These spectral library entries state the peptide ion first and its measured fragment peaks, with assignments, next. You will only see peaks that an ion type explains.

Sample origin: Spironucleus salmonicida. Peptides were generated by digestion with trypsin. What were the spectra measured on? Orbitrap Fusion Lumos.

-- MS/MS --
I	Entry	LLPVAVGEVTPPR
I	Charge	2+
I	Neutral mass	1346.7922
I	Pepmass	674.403
	169.133  37 = internal PV-CO
	187.070  3 = internal GE
	197.128  32 = internal PV
	199.180  20 = a2
	228.134  4 = internal AVG
	268.164  42 = internal PVA
	352.197  5 = y3-NH3
	367.233  16 = internal PVAV
	369.223  26 = y3
	494.333  5 = b5
	561.317  41 = y11 2+
	569.333  18 = y5
	698.379  6 = y6
	755.401  96 = y7
	854.470  47 = y8
	925.507  100 = y9
	1024.576  16 = y10
	1121.630  50 = y11
Confidence: very strong, 99%

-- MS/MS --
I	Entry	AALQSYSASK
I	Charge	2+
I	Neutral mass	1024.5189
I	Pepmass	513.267
	129.102  15 = y1-H2O
	136.075  11 = imm Y
	143.081  17 = b2
	234.144  18 = y2
	242.149  23 = internal LQ
	256.165  11 = b3
	305.181  9 = y3
	376.680  13 = y7-H2O 2+
	392.213  24 = y4
	400.218  5 = internal ALQS
	433.222  4 = y8-H2O 2+
	433.715  4 = y8-NH3 2+
	555.276  19 = y5
	642.307  100 = y6
	752.357  16 = y7-H2O
	753.340  52 = y7-NH3
	770.366  47 = y7
	883.449  33 = y8
	954.487  5 = y9
Confidence: very strong, 99%

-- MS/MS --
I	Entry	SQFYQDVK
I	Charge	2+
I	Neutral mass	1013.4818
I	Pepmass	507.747
	120.081  40 = imm F
	129.102  24 = y1-H2O
	130.086  7 = y1-NH3
	136.075  31 = imm Y
	147.112  27 = y1
	199.071  14 = b2-NH3
	216.097  67 = b2
	244.092  6 = internal QD
	246.180  39 = y2
	283.143  27 = internal FY-CO
	292.128  6 = internal YQ
	311.138  7 = internal FY
	343.159  5 = internal QDV
	361.207  17 = y3
	363.167  6 = b3
	407.154  26 = internal YQD
	439.196  7 = internal QFY
	489.265  19 = y4
	554.222  22 = internal FYQD
	652.327  48 = y5
	799.396  100 = y6
	910.427  22 = y7-NH3
Confidence: very strong, 99%

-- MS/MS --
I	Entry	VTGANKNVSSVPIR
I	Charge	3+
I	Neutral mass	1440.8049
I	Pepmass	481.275
	159.076  8 = internal TG
	173.128  36 = a2
	175.118  13 = y1
	183.112  3 = b2-H2O
	201.123  20 = b2
	230.113  3 = internal TGA
	240.133  9 = b3-H2O
	243.108  3 = internal GAN
	243.144  9 = internal NK
	288.202  3 = y2
	343.185  2 = b7 2+
	344.155  3 = internal TGAN
	368.228  25 = y3-NH3
	385.254  78 = y3
	484.323  15 = y4
	500.298  3 = y9 2+
	557.319  4 = y10 2+
	571.314  4 = b6
	571.354  49 = y5
	592.837  3 = y11 2+
	612.836  26 = y12-NH3 2+
	621.350  37 = y12 2+
	658.385  100 = y6
	663.360  22 = y13-NH3 2+
	671.873  38 = y13 2+
	685.360  17 = b7
	757.454  41 = y7
	871.496  74 = y8
	999.586  5 = y9
Confidence: very strong, 99%

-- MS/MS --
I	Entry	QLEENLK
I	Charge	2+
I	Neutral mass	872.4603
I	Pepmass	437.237
	129.102  38 = y1-H2O
	130.086  20 = y1-NH3
	147.112  27 = y1
	214.154  19 = a2
	224.139  20 = b2-H2O
	225.122  13 = b2-NH3
	244.092  6 = internal EN
	260.195  18 = y2
	353.181  5 = b3-H2O
	354.164  5 = b3-NH3
	355.123  18 = internal EEN-H2O
	357.212  4 = y3-NH3
	373.134  13 = internal EEN
	374.239  19 = y3
	428.231  95 = p-H2O 2+
	482.223  18 = b4-H2O
	485.271  16 = y4-H2O
	503.280  35 = y4
	596.264  42 = b5-H2O
	614.312  36 = y5-H2O
	632.324  100 = y5
	709.353  12 = b6-H2O
	745.407  15 = y6
Confidence: very strong, 99%